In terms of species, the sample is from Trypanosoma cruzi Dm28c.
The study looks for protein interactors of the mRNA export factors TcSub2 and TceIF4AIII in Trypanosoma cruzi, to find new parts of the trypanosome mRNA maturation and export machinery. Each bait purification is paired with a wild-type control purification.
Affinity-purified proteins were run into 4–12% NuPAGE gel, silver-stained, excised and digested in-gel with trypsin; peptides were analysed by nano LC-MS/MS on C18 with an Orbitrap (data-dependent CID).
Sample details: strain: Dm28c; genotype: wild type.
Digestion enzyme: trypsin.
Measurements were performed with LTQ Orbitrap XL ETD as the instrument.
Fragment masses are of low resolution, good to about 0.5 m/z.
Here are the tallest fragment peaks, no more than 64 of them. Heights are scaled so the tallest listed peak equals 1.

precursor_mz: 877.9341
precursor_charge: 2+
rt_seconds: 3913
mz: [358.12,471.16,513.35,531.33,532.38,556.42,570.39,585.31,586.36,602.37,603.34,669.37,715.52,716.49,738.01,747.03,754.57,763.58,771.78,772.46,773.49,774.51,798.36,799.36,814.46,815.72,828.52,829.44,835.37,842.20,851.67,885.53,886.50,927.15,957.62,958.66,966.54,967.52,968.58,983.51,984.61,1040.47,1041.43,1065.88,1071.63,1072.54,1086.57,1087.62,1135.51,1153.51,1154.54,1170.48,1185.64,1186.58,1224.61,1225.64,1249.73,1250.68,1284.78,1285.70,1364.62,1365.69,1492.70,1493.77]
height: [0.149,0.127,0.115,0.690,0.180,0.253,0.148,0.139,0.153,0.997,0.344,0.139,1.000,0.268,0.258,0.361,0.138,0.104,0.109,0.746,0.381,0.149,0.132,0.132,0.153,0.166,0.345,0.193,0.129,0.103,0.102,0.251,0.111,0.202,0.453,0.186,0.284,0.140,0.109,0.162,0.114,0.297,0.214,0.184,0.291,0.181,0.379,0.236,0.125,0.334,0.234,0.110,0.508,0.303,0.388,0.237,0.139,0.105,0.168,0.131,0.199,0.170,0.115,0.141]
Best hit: YVQDYEELLAS(fo)IQR [very likely, 85%]
Elemental formula: C78H119N19O27
Theoretical neutral mass: 1753.8523 Da
Intensity explained: 56%
Bonds covered: 9 of 13
Taxon: Trypanosoma cruzi
Observed mass: 1753.854 Da
Residues whose order the peaks leave open: Y1-V2, S11-R14
Peaks accounted for:
mz,ion
513.35,y4-H2O
531.33,y4
532.38,y4 13C
585.31,y5-NH3
602.37,y5
603.34,y5 13C
669.37,b5
715.52,y6
716.49,y6 13C
747.03,y12++
798.36,b6
828.52,y7
829.44,y7 13C
957.62,y8
958.66,y8 13C
1040.47,b8
1041.43,b8 13C
1086.57,y9
1087.62,y9 13C
1135.51,b9-H2O
1153.51,b9
1154.54,b9 13C
1224.61,b10
1225.64,b10 13C
1249.73,y10
1250.68,y10 13C
1364.62,y11
1365.69,y11 13C
1492.70,y12